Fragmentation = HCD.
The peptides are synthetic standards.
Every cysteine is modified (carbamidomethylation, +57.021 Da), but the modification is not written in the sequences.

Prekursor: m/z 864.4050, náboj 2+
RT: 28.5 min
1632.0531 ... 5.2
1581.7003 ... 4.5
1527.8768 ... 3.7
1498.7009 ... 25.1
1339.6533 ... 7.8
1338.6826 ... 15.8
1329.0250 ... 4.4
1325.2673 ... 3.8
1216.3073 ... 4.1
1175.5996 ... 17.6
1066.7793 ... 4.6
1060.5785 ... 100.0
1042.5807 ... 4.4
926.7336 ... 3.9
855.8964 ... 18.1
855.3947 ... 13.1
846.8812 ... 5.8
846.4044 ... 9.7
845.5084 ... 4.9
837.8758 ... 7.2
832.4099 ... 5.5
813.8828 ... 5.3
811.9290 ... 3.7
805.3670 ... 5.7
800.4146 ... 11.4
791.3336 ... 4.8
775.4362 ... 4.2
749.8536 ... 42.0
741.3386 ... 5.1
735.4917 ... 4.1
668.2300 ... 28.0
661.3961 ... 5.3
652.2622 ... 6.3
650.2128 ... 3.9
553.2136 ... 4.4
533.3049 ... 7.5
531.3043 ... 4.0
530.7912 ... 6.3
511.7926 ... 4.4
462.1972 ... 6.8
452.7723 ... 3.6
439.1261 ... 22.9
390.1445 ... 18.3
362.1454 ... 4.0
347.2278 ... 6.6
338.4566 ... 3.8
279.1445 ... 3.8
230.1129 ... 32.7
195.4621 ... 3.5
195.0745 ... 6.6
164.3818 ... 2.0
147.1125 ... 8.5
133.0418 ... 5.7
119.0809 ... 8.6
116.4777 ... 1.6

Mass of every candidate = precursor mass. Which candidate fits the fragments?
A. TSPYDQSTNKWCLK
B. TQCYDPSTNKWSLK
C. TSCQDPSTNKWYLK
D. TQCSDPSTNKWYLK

Result: B, TQCYDPSTNKWSLK.

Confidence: 99%
What each peak is: [(147.1125, "y1"), (347.2278, "y3"), (533.3049, "y4"), (661.3961, "y5"), (775.4362, "y6"), (1060.5785, "y9"), (530.7912, "y9^2"), (1175.5996, "y10"), (1338.6826, "y11"), (1498.7009, "y12"), (749.8536, "y12^2"), (813.8828, "y13^2"), (230.1129, "b2"), (390.1445, "b3"), (553.2136, "b4"), (668.2300, "b5"), (1581.7003, "b13"), (1042.5807, "y9-H2O"), (741.3386, "y12-NH3^2"), (805.3670, "y13-NH3^2"), (650.2128, "b5-H2O"), (362.1454, "a3"), (855.3947, "parent-H2O^2"), (855.8964, "parent-NH3^2"), (439.1261, "int(CYD)"), (133.0418, "imm. C(cam)")]